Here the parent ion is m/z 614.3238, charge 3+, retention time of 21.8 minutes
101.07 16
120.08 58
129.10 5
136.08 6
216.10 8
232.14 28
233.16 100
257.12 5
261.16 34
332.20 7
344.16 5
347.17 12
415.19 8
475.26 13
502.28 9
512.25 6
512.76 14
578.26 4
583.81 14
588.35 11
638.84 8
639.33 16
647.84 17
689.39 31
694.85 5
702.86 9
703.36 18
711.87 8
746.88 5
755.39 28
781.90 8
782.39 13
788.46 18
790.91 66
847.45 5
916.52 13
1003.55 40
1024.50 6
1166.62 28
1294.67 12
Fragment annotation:
233.16 → a2
790.91 → y14(2+)
120.08 → immonium F
1003.55 → y9
261.16 → b2
689.39 → y6
232.14 → y2
755.39 → y13(2+)
1166.62 → y10
703.36 → y12-NH3(2+)
788.46 → y7
647.84 → y11(2+)
639.33 → y11-NH3(2+)
101.07 → immonium Q
583.81 → y10(2+)
475.26 → y4
782.39 → y14-NH3(2+)
916.52 → y8
347.17 → y3
1294.67 → y11
588.35 → y5
702.86 → y12-H2O(2+)
502.28 → y9(2+)
216.10 → internal SQ
711.87 → y12(2+)
638.84 → y11-H2O(2+)
781.90 → y14-H2O(2+)
415.19 → internal ASQQ
332.20 → b3
136.08 → immonium Y
257.12 → internal QQ
344.16 → internal SQQ
847.45 → y15(2+)
746.88 → y13-NH3(2+)
Leading candidate: FIASQQYSQVTLKDGR
Confidence: almost certain, 99%
Alternative assignments: none in contention
Precursor error: +0.9 ppm | Share of listed intensity explained: 94% | Taxon: Akkermansia muciniphila | Observed mass: 1839.950 Da | Stretches of unproven order: G15-R16

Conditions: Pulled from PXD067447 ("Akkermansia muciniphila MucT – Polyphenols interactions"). This one is from Akkermansia muciniphila ATCC BAA-835. Sample details: strain: MucT (ATCC BAA-835); material: cells; medium: basal medium; treatment: vehicle control; time: 12 h. Digestion of the proteins employed trypsin. Spectra from Orbitrap Exploris 480, fragmentation method HCD.